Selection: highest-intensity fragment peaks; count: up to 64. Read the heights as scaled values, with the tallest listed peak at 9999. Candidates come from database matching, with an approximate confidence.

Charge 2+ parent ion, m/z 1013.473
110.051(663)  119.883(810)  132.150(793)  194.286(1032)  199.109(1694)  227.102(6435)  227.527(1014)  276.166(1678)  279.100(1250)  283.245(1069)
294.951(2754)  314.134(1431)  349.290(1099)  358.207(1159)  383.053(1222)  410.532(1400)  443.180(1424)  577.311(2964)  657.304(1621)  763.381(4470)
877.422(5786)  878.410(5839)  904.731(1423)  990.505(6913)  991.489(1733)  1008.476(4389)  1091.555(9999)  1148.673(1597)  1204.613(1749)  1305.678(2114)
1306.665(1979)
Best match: YDPESETLTLNGEMAVTR (0.99)
Mods: none
Chemical formula: C85H136N22O33S
Calculated mass: 2024.9361 Da
Backbone bonds with an ion: 9 of 17
Species: Homo sapiens
Observed mass: 2024.931 Da
Order not fixed by the main ion series: Y1-D2, P3-E6, G12-E13, M14-V16, T17-R18
Peak assignments:
- 1091.555: y10+
- 990.505: y9+
- 227.102: internal-PE
- 877.422: y8+
- 763.381: y7+
- 577.311: y5+
- 1305.678: y12+
- 1204.613: y11+
- 199.109: internal-PE-CO
- 276.166: y2+
- 314.134: internal-PES
- 443.180: internal-PESE
- 279.100: b2+
- 358.207: y3-NH3+

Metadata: Species: Homo sapiens. Proteolysis was carried out with trypsin. MS2 fragmentation method: HCD.